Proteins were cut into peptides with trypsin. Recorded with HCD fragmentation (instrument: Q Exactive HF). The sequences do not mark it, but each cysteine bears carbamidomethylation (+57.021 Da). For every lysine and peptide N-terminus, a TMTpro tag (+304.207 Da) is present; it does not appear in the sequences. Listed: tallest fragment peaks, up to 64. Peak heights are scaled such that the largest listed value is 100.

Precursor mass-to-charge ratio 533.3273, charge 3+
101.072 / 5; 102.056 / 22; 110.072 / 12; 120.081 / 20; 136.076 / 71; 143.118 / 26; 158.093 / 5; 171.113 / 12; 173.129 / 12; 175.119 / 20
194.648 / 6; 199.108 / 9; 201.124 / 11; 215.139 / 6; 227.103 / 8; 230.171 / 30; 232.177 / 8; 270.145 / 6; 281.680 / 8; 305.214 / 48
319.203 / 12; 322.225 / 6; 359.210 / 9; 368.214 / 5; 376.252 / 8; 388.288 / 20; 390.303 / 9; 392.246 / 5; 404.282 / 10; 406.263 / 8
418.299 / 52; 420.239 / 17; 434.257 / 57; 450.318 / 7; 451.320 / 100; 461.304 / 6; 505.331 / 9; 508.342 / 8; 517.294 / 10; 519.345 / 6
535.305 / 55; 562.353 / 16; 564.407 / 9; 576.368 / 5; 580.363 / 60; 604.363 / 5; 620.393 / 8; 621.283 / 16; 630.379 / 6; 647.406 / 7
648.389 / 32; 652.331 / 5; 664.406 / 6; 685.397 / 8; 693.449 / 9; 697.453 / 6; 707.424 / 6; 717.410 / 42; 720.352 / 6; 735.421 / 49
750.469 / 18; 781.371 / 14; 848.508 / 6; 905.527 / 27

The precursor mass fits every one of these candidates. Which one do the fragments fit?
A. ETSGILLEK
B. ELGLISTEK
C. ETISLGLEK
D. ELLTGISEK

It is C, ETISLGLEK. Totals of matched b and y ions: 6 for A, 4 for B, 10 for C and 3 for D.

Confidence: almost certain
Peak assignments: immonium E at 102.06, int(LG-CO) at 143.12, int(LG) at 171.11, int(IS-CO) at 173.13, int(IS) at 201.12, int(TI) at 215.14, y2-H2O++ at 281.68, intact tag at 305.21, a1 at 406.26, b1 at 434.26, y1 at 451.32, b2-H2O at 517.29, b2 at 535.31, y2-H2O at 562.35, y2 at 580.36, a3 at 620.39, b3-H2O at 630.38, b3 at 648.39, y3 at 693.45, a4 at 707.42, b4-H2O at 717.41, b4 at 735.42, y4 at 750.47, b5 at 848.51, b6 at 905.53